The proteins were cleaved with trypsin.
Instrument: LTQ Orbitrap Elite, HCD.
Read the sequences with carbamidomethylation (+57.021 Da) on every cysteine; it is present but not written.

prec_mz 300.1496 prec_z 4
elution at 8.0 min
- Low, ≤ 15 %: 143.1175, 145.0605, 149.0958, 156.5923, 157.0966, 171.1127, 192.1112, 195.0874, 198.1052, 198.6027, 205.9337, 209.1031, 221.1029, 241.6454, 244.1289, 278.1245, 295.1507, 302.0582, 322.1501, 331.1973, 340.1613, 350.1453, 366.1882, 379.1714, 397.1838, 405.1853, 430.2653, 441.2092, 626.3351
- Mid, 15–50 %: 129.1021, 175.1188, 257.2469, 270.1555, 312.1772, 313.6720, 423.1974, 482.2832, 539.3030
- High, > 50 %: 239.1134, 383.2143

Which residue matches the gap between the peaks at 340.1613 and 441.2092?
The two peaks differ by 101.0479; this matches threonine (T), residue mass 101.0477.

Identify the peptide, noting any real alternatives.
THTTMSGVAHR
Estimated probability: 0.99

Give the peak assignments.
m/z 175.1188: y1 +R
m/z 312.1772: y2 +H
m/z 156.5923: y2++
m/z 383.2143: y3 +A
m/z 192.1112: y3++
m/z 482.2832: y4 +V
m/z 241.6454: y4++
m/z 539.3030: y5 +G
m/z 270.1555: y5++
m/z 626.3351: y6 +S
m/z 313.6720: y6++
m/z 239.1134: b2 +TH
m/z 340.1613: b3 +T
m/z 441.2092: b4 +T
m/z 295.1507: y2-NH3
m/z 221.1029: b2-H2O
m/z 322.1501: b3-H2O
m/z 423.1974: b4-H2O
m/z 129.1021: int(GV-CO)
m/z 143.1175: int(VA-CO)
m/z 145.0605: int(SG)
m/z 157.0966: int(GV)
m/z 171.1127: int(VA)
m/z 209.1031: int(AH)
m/z 244.1289: int(SGV)

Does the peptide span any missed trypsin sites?
No, none.

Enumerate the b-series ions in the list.
b2, b3 and b4.

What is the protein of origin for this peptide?
Propionyl-CoA carboxylase beta chain, mitochondrial (PCCB, P05166), residues 249 to 259.